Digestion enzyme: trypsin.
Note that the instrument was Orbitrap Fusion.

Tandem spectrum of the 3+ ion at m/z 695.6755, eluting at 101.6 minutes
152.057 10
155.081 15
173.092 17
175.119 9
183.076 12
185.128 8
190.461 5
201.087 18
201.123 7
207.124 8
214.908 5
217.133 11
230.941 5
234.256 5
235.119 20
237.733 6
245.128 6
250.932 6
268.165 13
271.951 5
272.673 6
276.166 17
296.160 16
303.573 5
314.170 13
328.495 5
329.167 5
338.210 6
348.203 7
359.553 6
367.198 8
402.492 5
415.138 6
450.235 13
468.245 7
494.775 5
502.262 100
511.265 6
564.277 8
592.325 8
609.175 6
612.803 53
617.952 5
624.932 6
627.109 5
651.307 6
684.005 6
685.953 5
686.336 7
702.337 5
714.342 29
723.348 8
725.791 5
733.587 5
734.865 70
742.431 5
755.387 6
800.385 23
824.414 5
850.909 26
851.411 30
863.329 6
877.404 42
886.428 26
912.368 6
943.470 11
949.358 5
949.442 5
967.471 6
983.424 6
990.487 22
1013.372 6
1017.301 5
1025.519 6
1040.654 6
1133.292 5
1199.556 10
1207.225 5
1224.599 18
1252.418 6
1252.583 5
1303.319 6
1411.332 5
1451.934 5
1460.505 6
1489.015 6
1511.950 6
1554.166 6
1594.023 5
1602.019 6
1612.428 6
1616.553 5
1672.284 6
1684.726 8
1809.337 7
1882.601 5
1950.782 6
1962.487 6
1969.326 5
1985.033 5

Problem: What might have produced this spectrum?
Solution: EALATMPFPHIYPDPETR
Posterior probability: 99%

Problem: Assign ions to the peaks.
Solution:
ion	m/z
a2	173.092
y1	175.119
b2-H2O	183.076
AL internal	185.128
b2	201.087
PH-CO internal	207.124
PF-CO internal	217.133
PH internal	235.119
PF internal	245.128
y2	276.166
b3-H2O	296.160
b3	314.170
PHI internal	348.203
b4-H2O	367.198
b5-H2O	468.245
y4	502.262
PHIY internal	511.265
y9^2	564.277
PFPHI internal	592.325
y10^2	612.803
b12^2	686.336
b7	714.342
PHIYPD internal	723.348
b13^2	734.865
PFPHIY internal	755.387
y13^2	800.385
y14^2	850.909
y14^2 isotope	851.411
y7	877.404
y15^2	886.428
y8	990.487
y10	1224.599

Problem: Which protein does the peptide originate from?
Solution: histidinol-phosphate transaminase (CHLRE_16g672385v5, A8J3D3), residues 65 to 82.

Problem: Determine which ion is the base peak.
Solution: m/z 502.262: y4, the last 4 residues (PETR), charge 1+.

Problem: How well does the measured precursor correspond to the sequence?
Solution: Theoretical m/z = 695.6752, thus error = +0.5 ppm.

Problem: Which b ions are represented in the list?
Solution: b2, b3, b7, b12 and b13.